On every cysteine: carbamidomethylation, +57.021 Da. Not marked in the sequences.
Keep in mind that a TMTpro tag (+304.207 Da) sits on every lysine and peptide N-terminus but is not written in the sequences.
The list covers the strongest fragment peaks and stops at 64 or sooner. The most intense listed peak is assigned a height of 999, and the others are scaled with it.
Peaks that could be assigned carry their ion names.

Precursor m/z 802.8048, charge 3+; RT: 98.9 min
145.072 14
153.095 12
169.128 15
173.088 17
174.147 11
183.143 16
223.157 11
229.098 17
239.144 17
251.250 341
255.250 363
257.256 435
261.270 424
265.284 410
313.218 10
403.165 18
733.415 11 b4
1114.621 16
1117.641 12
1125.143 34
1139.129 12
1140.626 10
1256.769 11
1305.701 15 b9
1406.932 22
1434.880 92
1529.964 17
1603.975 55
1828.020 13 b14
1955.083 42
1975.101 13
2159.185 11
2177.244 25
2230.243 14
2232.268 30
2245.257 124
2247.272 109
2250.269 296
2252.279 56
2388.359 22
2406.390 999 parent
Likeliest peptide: SNNISISERPVNVLQK
Est. probability: 60%
Close rivals: anything else (prob. 40%)
Observed mass: 2405.393 Da

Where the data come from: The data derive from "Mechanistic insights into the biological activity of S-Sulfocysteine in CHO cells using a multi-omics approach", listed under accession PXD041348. The sample was taken from Cricetulus griseus. Sample details: run type: fraction series; strain: CHO-K1 GS; material: cells; extract: tryptic peptides, high pH reversed-phase fraction; fraction: fraction 4. Protease: trypsin. The instrument in this experiment was timsTOF Pro.